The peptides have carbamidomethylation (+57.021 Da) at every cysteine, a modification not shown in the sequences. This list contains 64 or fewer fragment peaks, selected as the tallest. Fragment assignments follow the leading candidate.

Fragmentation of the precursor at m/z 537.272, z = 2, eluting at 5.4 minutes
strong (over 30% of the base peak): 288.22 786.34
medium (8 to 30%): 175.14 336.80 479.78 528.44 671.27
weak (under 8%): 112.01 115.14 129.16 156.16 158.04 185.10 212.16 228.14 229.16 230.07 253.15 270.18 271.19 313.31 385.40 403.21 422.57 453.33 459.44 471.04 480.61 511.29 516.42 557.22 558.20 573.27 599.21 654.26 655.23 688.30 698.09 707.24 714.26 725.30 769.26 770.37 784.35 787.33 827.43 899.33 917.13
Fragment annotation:
y1 +R	175.14
y2 +L	288.22
y3 +D	403.21
y4 +I	516.42
y5(2+) +R	336.80
y8(2+) +NGD	479.78
b2 +DN	230.07
b5 +GDR	558.20
b6 +I	671.27
b7 +D	786.34
y1-NH3	158.04
y2-NH3	271.19
y7-NH3	827.43
b6-NH3	654.26
b7-NH3	769.26
prec-H2O(2+)	528.44
b7 M+1	787.33
Best hit: DNGDRIDLR
Conf.: very strong, 99%
PTMs: none; Chemical formula: C42H72N16O17; Monoisotopic mass: 1072.5261 Da; Explained intensity: 84%; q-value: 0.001; Order taken from the database: G3-D4

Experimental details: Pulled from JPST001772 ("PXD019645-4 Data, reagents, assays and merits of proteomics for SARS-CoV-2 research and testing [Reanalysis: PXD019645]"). Enzyme used for proteolysis: trypsin. Mass spectrometer: Orbitrap Fusion Lumos. Expect fragment mass errors of up to 0.5 m/z.